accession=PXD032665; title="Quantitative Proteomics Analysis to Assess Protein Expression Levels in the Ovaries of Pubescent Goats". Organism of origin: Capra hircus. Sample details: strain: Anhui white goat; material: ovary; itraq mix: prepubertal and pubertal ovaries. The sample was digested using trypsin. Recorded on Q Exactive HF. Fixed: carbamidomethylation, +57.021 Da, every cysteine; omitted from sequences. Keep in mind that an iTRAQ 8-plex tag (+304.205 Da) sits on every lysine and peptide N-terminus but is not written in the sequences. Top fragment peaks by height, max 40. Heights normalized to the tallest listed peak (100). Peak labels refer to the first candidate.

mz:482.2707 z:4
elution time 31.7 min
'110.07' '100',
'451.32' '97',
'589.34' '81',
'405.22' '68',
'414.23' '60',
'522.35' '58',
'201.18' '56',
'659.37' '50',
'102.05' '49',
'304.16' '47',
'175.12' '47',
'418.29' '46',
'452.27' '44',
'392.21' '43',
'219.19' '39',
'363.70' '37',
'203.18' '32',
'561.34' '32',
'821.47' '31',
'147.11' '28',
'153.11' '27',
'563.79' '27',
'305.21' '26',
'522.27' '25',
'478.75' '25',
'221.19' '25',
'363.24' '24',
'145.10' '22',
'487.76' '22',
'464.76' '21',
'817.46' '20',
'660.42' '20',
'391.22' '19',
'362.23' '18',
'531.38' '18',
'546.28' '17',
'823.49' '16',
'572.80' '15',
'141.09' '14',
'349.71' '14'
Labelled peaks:
451.32  y1+ +K
522.35  y2+ +A
452.27  b1+ +F
589.34  b2+ +H
363.70  b3++ +H
414.23  b4++ +T
487.76  b5++ +F
405.22  b4-H2O++
478.75  b5-H2O++
522.27  b6-H2O++
572.80  b7-H2O++
561.34  a2+
102.05  immonium E
110.07  immonium H
305.21  intact tag
Candidates, best first:
1. FHHTFSTEIAK | near certain
PTMs: only the fixed ones
Calculated mass: 1925.0621 Da
Share of listed intensity explained: 51%
Cleavages seen: 7 of 10
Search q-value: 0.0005
Order taken from the database: S6-I9